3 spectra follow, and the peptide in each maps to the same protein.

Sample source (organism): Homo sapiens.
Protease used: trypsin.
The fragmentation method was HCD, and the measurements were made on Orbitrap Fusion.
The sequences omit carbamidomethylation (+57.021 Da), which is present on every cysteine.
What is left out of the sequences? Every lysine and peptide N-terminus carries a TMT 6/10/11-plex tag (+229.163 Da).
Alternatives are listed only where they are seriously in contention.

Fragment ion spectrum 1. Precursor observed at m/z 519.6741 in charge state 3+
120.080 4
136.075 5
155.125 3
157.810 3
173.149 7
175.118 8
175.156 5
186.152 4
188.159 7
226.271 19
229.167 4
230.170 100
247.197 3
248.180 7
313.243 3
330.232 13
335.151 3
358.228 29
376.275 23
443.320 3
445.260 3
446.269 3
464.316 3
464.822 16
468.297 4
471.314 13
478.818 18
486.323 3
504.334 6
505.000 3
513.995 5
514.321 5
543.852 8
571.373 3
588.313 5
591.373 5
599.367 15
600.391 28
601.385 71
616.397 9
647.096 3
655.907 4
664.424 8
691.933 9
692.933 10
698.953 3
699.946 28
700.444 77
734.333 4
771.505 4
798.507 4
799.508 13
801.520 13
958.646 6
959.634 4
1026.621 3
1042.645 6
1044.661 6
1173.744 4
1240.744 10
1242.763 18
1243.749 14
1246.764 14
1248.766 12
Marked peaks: cleaved tag (230.170), a1 (330.232), b1 (358.228), y1 (376.275), a2 (443.320), b2 (471.314), b4(2+) (478.818), y2-H2O (486.323), y2 (504.334), precursor-NH3(3+) (513.995), y5(2+) (543.852), a3 (571.373), b6(2+) (591.373), b3 (599.367), y6(2+) (600.391), y3 (601.385), y4 (958.646)
Best match: QLQKPQK [secure]

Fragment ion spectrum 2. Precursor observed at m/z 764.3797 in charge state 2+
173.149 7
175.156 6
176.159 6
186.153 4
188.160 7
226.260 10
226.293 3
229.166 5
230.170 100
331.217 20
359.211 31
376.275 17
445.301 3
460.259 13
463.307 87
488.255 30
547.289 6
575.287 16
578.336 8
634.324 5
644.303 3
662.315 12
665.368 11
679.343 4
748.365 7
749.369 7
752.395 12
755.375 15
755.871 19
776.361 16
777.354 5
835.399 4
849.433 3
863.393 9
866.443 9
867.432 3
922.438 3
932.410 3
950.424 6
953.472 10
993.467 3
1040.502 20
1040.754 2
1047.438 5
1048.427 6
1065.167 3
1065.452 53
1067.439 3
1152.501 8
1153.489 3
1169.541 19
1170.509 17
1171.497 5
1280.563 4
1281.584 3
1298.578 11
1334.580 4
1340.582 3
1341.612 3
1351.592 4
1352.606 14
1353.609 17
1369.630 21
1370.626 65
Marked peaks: cleaved tag (230.170), a1 (331.217), b1 (359.211), y1 (376.275), y2-H2O (445.301), a2 (460.259), y2 (463.307), b2 (488.255), a3 (547.289), b3 (575.287), y3 (578.336), a4 (634.324), b4-H2O (644.303), b4 (662.315), y4 (665.368), a5 (748.365), y5 (752.395), precursor-H2O(2+) (755.375), precursor-NH3(2+) (755.871), b5 (776.361), a6 (835.399), b6 (863.393), y6 (866.443), b7-H2O (932.410), b7 (950.424), y7 (953.472), y8 (1040.502), b8-H2O (1047.438), b8-NH3 (1048.427), b8 (1065.452), y9 (1169.541)
Best match: EESSNSSDSK [secure]

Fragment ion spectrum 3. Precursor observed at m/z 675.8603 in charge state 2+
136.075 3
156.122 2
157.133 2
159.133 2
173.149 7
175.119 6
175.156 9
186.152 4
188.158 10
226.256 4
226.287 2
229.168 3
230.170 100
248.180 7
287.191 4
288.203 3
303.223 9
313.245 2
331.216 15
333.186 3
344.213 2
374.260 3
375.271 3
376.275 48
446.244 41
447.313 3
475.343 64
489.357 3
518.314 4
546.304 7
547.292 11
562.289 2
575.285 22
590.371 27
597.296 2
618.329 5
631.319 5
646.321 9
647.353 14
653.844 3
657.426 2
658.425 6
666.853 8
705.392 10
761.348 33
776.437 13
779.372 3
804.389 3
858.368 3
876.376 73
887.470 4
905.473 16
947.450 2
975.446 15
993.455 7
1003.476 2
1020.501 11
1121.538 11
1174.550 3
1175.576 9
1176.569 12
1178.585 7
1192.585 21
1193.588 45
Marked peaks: cleaved tag (230.170), a1 (303.223), b1 (331.216), y1 (376.275), b2 (446.244), y2 (475.343), a3 (547.292), b3 (575.285), y3 (590.371), a4 (618.329), b4 (646.321), precursor-H2O(2+) (666.853), y4 (705.392), b5 (761.348), y5 (776.437), b6-H2O (858.368), b6 (876.376), y6-H2O (887.470), y6 (905.473), a7 (947.450), b7 (975.446), y7-NH3 (1003.476), y7 (1020.501)
Best match: TDEADDVK [secure]

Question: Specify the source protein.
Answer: Ribosome quality control complex subunit NEMF (NEMF, O60524).

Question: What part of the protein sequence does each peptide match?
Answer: TDEADDVK (139-146), QLQKPQK (449-455), EESSNSSDSK (800-809).

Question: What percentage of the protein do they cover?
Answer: Out of 1076 residues, 25; that is 2%.